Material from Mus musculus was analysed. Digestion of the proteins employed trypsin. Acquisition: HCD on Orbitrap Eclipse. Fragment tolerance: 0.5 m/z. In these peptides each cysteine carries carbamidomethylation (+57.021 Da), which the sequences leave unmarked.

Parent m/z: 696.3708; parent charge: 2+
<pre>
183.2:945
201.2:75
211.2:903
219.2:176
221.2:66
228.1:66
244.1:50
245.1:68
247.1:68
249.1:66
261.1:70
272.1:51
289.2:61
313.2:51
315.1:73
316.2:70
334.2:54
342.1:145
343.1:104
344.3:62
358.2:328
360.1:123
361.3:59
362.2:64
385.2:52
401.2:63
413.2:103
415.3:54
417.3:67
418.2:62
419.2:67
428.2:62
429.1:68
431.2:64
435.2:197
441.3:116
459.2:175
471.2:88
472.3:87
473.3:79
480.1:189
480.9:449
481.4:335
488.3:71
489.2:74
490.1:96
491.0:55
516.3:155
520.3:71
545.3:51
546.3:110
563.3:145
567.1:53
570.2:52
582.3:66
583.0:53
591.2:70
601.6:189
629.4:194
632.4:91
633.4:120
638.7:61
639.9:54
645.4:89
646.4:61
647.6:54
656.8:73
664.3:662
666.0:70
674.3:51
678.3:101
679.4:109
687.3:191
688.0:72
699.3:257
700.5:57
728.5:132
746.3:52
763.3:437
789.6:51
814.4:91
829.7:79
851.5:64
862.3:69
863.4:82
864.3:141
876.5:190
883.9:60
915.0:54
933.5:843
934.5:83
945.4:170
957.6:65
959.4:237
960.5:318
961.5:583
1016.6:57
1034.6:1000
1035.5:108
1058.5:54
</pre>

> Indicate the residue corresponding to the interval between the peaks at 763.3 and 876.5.
Peak-to-peak difference 113.2; matches leucine or isoleucine (L/I), residue mass 113.1.

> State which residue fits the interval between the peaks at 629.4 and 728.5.
Delta = 99.1; match: valine (V) (residue mass 99.1).

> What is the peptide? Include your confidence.
PLFTGLVTQCQK
Confidence: 0.99
Other contenders: -

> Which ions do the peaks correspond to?
y3+ 435.2
y4+ 563.3
y5+ 664.3
y6+ 763.3
y7+ 876.5
y8+ 933.5
y9+ 1034.6
b2+ 211.2
b3+ 358.2
b4+ 459.2
b5+ 516.3
b6+ 629.4
b7+ 728.5
b9+ 957.6
y3-H2O+ 417.3
y4-H2O+ 545.3
y4-NH3+ 546.3
y9-H2O+ 1016.6
b4-H2O+ 441.3
a2+ 183.2
a4+ 431.2
a5+ 488.3
prec-H2O++ 687.3
y8+ isotope 934.5
y9+ isotope 1035.5

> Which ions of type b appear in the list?
b2, b3, b4, b5, b6, b7 and b9.